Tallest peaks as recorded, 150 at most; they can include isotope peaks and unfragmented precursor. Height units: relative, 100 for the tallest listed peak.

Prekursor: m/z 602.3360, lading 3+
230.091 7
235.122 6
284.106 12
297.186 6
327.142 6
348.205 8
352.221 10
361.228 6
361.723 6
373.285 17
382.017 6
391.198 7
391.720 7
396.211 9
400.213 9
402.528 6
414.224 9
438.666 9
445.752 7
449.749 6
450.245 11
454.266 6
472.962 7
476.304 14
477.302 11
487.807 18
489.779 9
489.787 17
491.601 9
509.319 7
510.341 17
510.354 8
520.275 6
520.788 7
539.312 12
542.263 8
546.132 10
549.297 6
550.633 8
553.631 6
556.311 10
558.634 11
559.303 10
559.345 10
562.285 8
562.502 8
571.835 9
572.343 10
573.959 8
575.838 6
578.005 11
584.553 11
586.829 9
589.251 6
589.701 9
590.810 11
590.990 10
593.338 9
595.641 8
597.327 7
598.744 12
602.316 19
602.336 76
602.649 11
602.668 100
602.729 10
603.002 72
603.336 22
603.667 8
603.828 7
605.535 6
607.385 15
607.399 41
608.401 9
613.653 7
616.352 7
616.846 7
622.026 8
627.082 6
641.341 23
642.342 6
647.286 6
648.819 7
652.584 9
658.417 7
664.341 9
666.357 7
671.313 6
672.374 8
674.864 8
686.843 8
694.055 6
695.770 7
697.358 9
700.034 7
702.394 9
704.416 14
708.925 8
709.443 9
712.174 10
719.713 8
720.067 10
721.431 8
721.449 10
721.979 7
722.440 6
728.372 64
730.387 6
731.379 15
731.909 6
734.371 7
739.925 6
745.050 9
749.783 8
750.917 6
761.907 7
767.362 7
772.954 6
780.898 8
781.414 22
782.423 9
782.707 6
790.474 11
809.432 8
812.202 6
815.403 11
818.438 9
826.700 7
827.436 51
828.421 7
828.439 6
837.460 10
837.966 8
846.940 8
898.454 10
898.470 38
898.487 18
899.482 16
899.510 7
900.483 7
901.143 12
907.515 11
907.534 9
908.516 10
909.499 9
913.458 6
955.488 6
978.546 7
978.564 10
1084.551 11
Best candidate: GIQRADSVAWNPHKLL (firm)
PTMs: none; Calculated mass: 1803.9744 Da; Precursor error: +6.5 ppm; Backbone bonds with an ion: 10 of 15; Source protein: Cysteine sulfinic acid decarboxylase (Csad, Q9DBE0); Protein positions: 292-307; Precursor neutral mass: 1803.986 Da
Ion assignments: 361.228 y6²⁺; 373.285 y3; 414.224 b8²⁺; 445.752 y7-NH3²⁺; 449.749 b9²⁺; 454.266 y7²⁺; 489.779 y8²⁺; 510.341 y4; 539.312 y9²⁺; 602.336 prec³⁺; 602.668 prec³⁺ iso1; 603.002 prec³⁺ iso2; 603.336 prec³⁺ iso3; 607.399 y5; 608.401 y5 iso1; 641.341 b6; 642.342 b6 iso1; 704.416 y6-NH3; 721.431 y6; 722.440 y6 iso1; 728.372 b7; 780.898 b14²⁺; 809.432 b8-H2O; 827.436 b8; 828.439 b8 iso1; 837.460 b15²⁺; 837.966 b15²⁺ iso1; 898.470 b9; 907.515 y7; 908.516 y7 iso1; 978.546 y8; 1084.551 b10

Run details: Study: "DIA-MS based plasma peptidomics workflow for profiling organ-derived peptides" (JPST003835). Sampled organism(s): Mus musculus. Conditions of this sample: material: liver; extract: endogenous peptide extract. Proteolytic digestion was not part of the sample preparation. Analysis was carried out on timsTOF HT.